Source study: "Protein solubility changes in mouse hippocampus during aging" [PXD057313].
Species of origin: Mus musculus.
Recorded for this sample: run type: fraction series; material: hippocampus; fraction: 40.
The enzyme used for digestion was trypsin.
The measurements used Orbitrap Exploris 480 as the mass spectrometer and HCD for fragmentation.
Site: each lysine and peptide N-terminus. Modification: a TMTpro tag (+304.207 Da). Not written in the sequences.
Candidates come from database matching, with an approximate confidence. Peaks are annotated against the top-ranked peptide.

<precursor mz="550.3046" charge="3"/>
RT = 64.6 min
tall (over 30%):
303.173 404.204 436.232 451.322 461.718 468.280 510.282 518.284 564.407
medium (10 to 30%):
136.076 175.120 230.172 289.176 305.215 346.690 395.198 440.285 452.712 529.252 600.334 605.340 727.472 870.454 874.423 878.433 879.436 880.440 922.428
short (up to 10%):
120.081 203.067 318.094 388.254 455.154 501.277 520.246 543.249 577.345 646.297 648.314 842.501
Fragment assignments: {"451.322": "y1 +K", "564.407": "y2 +I", "727.472": "y3 +Y", "842.501": "y4 +D", "468.280": "b1 +Y", "605.340": "b2 +H", "303.173": "b2++", "346.690": "b3++ +S", "404.204": "b4++ +D", "922.428": "b5 +D", "461.718": "b5++", "543.249": "b6++ +Y", "395.198": "b4-H2O++", "452.712": "b5-H2O++", "440.285": "a1", "577.345": "a2", "203.067": "internal SD", "318.094": "internal SDD", "455.154": "internal HSDD", "136.076": "imm(Y)", "305.215": "whole tag"}
Best hit: YHSDDYIK (high)
Formula: C63[13C]14H115N13[15N]4O22 | Calculated mass: 1647.8754 Da | Precursor error: +10.1 ppm | Intensity explained: 58% | Backbone bonds with an ion: 7 of 7 | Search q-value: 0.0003 | Protein's organism: Mus musculus